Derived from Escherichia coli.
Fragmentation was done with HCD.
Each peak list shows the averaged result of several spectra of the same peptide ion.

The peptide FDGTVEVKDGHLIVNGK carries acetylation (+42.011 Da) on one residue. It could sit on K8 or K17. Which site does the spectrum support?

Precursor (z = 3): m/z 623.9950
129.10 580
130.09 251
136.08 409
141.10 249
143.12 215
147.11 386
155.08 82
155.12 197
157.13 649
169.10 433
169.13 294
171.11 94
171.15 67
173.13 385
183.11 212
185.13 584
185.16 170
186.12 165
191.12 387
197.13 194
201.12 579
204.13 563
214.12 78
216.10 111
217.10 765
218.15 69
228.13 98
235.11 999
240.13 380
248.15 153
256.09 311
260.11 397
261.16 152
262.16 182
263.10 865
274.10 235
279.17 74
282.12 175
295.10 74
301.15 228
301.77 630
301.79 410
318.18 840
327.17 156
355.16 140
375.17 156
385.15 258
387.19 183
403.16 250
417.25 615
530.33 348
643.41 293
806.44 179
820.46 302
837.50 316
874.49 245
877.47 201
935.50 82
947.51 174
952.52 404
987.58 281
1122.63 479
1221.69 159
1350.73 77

y2 at 204.13, y3 at 318.18 and y4 at 417.25 can be matched with the modification on K8, but not with it on K17. FDGTVEVK[Acetyl]DGHLIVNGK, modified at K8.

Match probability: 99%
Matched peaks: y1-H2O at 129.10, y1-NH3 at 130.09, imm(K(ac)) at 143.12, y1 at 147.11, y2-H2O at 186.12, y2 at 204.13, a2 at 235.11, internal DGT-H2O at 256.09, b2 at 263.10, internal DGT at 274.10, y3-NH3 at 301.15, y3 at 318.18, internal GTVE at 387.19, b4-H2O at 403.16, y4 at 417.25, y5 at 530.33, y6 at 643.41, y8 at 837.50, y9-NH3 at 935.50, y9 at 952.52, y10 at 1122.63, y11 at 1221.69, y12 at 1350.73